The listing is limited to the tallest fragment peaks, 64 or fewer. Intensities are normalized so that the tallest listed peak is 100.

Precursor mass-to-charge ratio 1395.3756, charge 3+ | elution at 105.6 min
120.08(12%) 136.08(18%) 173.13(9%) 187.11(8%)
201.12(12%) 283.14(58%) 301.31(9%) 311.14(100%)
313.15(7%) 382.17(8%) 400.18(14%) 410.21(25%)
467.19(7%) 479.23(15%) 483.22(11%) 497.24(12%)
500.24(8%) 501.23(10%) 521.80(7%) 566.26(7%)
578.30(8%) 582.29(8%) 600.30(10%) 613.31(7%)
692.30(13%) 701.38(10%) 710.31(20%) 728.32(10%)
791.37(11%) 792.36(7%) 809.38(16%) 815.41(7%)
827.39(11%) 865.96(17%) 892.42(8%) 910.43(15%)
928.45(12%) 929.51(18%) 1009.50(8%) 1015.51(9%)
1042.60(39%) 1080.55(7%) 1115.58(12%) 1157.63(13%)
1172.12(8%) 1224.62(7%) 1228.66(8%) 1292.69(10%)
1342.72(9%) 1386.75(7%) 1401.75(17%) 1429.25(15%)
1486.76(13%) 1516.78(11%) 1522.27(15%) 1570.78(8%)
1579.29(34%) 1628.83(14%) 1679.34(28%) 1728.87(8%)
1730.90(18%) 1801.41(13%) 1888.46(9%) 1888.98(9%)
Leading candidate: YFVSSGSVTVNADSSVQLLAEEAVTLDMLDLGAARANLEK 0.99
Mods: none
Elemental formula: C181H295N47O64S
Mass error: +1.3 ppm
Marked peaks:
* 311.14 = b2
* 283.14 = a2
* 1042.60 = y10
* 1579.29 = y30++
* 1679.34 = y32++
* 410.21 = b3
* 710.31 = b7-H2O
* 929.51 = y9
* 136.08 = Y immonium
* 1730.90 = y16
* 865.96 = y16++
* 1401.75 = y13
* 809.38 = b8-H2O
* 1429.25 = y27++
* 479.23 = b4-H2O
* 910.43 = b9-H2O
* 1522.27 = y29++
* 1628.83 = y31++
* 400.18 = int. VNAD
* 1486.76 = y28++
* 1157.63 = y11
* 120.08 = F immonium
* 497.24 = b4
* 201.12 = int. VT
* 928.45 = b9
* 1115.58 = y21++
* 827.39 = b8
* 1516.78 = y14
* 728.32 = b7
* 1292.69 = y24++
* 701.38 = y13++
* 173.13 = int. VT-CO
* 1015.51 = y19++
* 1172.12 = y22++
* 1570.78 = y30-NH3++
* 1228.66 = y23++
* 1009.50 = b10-H2O
* 187.11 = int. VS
* 1728.87 = y33++
* 521.80 = y10++
* 566.26 = b5-H2O

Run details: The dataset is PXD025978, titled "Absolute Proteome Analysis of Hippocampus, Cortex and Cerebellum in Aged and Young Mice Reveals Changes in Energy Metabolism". Origin (species): Mus musculus. Conditions of this sample: strain: C57BL/10J; extract: SDS lysate, MED FASP LysC and trypsin digest. Proteins were digested with trypsin. MS instrument: Q Exactive HF | fragmentation: HCD.